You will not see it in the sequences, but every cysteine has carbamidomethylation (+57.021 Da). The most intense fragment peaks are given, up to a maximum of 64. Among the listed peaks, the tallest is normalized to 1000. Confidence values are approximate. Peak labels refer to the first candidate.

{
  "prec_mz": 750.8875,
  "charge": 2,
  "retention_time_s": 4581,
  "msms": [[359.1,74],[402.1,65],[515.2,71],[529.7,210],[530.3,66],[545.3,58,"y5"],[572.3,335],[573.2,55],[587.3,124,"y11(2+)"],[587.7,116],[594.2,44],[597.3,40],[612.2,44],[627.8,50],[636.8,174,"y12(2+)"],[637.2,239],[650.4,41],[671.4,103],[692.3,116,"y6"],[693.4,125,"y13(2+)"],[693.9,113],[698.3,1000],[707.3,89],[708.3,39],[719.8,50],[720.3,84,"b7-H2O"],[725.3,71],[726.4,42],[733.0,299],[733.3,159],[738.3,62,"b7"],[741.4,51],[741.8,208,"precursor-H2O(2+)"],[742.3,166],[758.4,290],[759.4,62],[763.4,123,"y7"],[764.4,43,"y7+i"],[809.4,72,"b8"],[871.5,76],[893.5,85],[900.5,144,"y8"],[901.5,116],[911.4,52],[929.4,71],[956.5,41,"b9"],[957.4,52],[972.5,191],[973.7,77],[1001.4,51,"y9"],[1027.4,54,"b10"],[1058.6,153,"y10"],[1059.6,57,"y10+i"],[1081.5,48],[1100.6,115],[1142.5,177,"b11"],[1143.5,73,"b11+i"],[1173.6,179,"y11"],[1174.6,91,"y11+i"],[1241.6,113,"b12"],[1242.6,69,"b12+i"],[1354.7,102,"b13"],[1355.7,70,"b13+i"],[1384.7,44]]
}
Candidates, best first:
#1 DLVDGTHAFADVLK	very strong
Intensity explained: 34% | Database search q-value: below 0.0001

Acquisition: Species of origin: Rhizobium cf. leguminosarum. Sample conditions: material: whole cell lysate; treatment: sulfoquinovose. Proteolysis: trypsin. Instrument used: LTQ Orbitrap Elite. Fragmentation used: CID. Expect fragment mass errors of up to 0.5 m/z.